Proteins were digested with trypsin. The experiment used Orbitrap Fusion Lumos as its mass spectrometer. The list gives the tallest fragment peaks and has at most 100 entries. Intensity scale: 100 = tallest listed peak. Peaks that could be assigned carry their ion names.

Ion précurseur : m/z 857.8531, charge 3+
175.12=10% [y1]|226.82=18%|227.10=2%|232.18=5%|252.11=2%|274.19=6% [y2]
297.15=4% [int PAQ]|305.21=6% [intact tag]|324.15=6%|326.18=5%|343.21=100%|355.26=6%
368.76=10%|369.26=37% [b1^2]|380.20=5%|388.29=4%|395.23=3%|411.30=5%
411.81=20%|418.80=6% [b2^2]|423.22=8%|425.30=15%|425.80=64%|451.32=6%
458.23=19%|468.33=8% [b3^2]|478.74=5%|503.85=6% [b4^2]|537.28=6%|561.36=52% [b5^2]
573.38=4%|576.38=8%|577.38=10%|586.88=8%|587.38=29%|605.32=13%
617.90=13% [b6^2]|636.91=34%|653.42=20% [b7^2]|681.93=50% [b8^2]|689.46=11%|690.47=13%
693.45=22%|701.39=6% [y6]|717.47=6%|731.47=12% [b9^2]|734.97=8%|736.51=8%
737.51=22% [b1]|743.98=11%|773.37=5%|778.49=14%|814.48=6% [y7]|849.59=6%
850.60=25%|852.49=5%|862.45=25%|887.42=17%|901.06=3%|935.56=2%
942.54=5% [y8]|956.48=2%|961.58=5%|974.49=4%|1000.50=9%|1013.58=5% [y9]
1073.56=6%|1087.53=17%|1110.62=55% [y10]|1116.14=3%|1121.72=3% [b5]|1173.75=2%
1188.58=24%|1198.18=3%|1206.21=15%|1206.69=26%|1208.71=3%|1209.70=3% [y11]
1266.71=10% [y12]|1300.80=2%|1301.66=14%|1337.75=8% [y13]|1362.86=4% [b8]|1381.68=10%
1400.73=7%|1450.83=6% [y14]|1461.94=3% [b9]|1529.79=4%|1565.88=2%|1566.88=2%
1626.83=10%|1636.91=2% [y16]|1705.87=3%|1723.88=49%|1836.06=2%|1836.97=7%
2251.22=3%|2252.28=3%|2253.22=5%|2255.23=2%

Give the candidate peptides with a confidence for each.
[+304.2071]-K[+304.2071]VVADIAGVPAQINIAEVR [0.99]
Probably mixed in: [+304.2071]-K[+304.2071]IPPEVLTSLNSIDDPAR, charge 3, m/z 858.50; its peaks: y3 343.21, y4 458.23, y7 773.37, b2 850.60, y8 887.42, y9 1000.50, y10 1087.53, b5 1173.75, y11 1188.58, y12 1301.66, y13 1400.73, y14 1529.79, y15 1626.83, y16 1723.88, y17 1836.97